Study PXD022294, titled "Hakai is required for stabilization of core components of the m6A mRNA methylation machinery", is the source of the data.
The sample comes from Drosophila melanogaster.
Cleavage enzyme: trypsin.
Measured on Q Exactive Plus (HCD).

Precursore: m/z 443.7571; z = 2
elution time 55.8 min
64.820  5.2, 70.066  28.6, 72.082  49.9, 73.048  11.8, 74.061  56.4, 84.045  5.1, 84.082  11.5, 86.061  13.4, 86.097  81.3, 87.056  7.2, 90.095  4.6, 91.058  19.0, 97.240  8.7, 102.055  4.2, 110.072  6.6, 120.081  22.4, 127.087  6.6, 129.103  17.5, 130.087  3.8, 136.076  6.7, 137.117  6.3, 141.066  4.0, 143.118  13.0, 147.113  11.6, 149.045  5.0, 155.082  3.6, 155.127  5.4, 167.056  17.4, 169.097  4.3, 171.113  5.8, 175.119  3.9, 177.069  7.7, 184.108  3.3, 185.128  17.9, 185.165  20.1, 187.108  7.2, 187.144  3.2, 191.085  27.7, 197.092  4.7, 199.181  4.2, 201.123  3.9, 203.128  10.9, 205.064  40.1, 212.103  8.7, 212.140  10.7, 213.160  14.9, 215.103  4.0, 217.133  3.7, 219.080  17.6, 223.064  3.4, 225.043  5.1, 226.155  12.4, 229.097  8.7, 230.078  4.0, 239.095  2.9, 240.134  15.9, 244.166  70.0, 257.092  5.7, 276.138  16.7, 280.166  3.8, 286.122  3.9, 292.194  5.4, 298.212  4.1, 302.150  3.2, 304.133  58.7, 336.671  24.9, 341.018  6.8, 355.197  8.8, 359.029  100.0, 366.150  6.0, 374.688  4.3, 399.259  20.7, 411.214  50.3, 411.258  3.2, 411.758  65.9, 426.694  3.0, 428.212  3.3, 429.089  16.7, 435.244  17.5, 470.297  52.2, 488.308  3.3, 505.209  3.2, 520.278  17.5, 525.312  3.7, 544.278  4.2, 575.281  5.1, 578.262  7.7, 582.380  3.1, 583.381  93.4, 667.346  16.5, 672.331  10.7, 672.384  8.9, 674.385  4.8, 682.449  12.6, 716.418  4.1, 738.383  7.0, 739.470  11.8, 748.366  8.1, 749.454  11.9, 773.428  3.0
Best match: M[Oxidation]GVLATLR[Label:13C(6)15N(4)]
Reliability: confident
Modifications: oxidation on M1 and a heavy SILAC label on R8
Formula: C31[13C]6H69N7[15N]4O11S
Calculated mass: 885.4981 Da
Backbone bonds with an ion: 7 of 7
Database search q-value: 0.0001
From protein: Phosphoacetylglucosamine mutase (nst, Q9VTZ4)
Residues: 45-52
Measured neutral mass: 885.500 Da
Residues whose order the peaks leave open: none
Ion assignments: 72.082 is imm(V), 74.061 is imm(T), 86.097 is imm(L/I), 141.066 is b2-CH4SO, 177.069 is a2, 185.128 is y1, 205.064 is b2, 240.134 is b3-CH4SO, 276.138 is a3, 286.122 is b3-H2O, 292.194 is y5^2, 298.212 is y2, 304.133 is b3, 399.259 is y3, 411.758 is parent-CH4SO^2, 435.244 is parent-NH3^2, 470.297 is y4, 583.381 is y5, 682.449 is y6, 739.470 is y7